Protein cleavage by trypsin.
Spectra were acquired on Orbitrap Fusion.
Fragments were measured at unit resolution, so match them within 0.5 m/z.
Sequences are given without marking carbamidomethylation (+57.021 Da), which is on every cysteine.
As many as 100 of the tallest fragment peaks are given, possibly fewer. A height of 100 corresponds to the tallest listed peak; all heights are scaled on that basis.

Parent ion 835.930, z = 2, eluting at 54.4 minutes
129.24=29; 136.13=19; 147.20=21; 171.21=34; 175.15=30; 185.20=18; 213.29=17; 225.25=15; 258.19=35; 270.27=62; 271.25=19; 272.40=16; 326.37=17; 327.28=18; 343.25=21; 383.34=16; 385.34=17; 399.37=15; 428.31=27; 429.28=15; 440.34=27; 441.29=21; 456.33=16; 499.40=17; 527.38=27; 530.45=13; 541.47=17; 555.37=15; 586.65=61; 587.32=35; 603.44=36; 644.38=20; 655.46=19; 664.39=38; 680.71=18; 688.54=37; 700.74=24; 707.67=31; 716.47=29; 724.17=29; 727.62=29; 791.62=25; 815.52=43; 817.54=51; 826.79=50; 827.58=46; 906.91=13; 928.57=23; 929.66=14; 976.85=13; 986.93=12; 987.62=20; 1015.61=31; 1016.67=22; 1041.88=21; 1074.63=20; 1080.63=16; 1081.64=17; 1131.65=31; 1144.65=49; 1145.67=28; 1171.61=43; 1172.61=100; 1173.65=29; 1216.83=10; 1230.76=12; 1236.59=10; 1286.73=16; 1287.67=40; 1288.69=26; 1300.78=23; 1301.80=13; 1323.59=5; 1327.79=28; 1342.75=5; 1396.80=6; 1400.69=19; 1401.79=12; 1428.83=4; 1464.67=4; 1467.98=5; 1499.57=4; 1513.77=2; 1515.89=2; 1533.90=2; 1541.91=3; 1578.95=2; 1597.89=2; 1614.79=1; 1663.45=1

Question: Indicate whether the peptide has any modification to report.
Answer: Yes, as follows: oxidation on M13.

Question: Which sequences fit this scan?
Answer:
1. AADLGVESIVIGM[+15.9949]SHR	0.99

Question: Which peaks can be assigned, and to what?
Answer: 175.15 y(1); 399.37 y(3); 603.44 y(5); 716.47 y(6); 815.52 y(7); 928.57 y(8); 1015.61 y(9); 1144.65 y(10); 1300.78 y(12); 707.67 y(13)++; 258.19 b(3); 428.31 b(5); 527.38 b(6); 1396.80 y(13)-NH3; 791.62 y(15)-H2O++; 1342.75 b(14)-NH3; 343.25 a(4); 499.40 a(6); 826.79 precursor-H2O++; 929.66 y(8) isotope; 1016.67 y(9) isotope; 1145.67 y(10) isotope; 1301.80 y(12) isotope

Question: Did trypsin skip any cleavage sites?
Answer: None were missed.

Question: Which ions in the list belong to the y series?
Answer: y1, y3, y5, y6, y7, y8, y9, y10, y12 and y13.

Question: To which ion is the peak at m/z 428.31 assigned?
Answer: That peak, m/z 428.31, is b(5): the first 5 residues (AADLG), charge 1+.